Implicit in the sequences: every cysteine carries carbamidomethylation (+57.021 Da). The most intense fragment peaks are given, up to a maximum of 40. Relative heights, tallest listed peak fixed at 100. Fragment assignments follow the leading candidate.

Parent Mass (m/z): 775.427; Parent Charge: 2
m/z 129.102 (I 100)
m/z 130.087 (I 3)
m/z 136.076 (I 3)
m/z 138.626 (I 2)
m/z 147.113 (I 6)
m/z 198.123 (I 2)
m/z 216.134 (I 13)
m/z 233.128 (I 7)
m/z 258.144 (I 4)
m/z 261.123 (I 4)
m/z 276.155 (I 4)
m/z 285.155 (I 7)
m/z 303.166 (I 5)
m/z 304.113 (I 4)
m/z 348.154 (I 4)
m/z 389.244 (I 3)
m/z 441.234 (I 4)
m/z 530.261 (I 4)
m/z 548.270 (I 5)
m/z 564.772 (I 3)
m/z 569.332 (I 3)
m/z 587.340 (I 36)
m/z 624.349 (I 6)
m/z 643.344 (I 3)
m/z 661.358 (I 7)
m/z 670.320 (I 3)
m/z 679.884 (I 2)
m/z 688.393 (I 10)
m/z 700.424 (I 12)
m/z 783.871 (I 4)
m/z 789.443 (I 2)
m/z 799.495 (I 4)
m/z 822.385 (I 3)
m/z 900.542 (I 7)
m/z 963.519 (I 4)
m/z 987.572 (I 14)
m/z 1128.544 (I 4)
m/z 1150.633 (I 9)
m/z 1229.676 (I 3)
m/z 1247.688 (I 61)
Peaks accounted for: 147.113 is y1 +K, 276.155 is y2 +E, 389.244 is y3 +L, 587.340 is y5 +PT, 700.424 is y6 +L, 799.495 is y7 +V, 900.542 is y8 +T, 987.572 is y9 +S, 1150.633 is y10 +Y, 1247.688 is y11 +P, 624.349 is y11^2, 688.393 is y12^2 +K, 303.166 is b3 +SSK, 963.519 is b9, 129.102 is y1-H2O, 130.087 is y1-NH3, 258.144 is y2-H2O, 569.332 is y5-H2O, 1229.676 is y11-H2O, 679.884 is y12-NH3^2, 285.155 is b3-H2O, 198.123 is int SK-H2O, 216.134 is int SK, 233.128 is int PY-CO, 261.123 is int PY, 348.154 is int PYS, 441.234 is int PTLE, 548.270 is int PYSTV, 661.358 is int PYSTVL, 136.076 is immonium Y
Call: SSKPYSTVLPTLEK (0.99)
Formula: C70H116N16O23
Calculated monoisotopic mass: 1548.8399 Da
Bonds covered: 11 of 13
Protein: VWFA domain-containing protein (PMEA_00009234, A0AAU9WQ06)
Stretches of unproven order: P10-T11

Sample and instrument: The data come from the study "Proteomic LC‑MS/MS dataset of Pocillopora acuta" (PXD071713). The biological material was derived from Pocillopora acuta. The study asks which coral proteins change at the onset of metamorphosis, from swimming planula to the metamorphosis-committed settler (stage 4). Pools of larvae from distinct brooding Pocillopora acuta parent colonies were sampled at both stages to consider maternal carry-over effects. Sample details: material: whole larvae (pool of 10); time: planula larva. The protein sample was treated with trypsin for digestion. For these measurements the instrument was Q Exactive HF and fragmentation was done by HCD.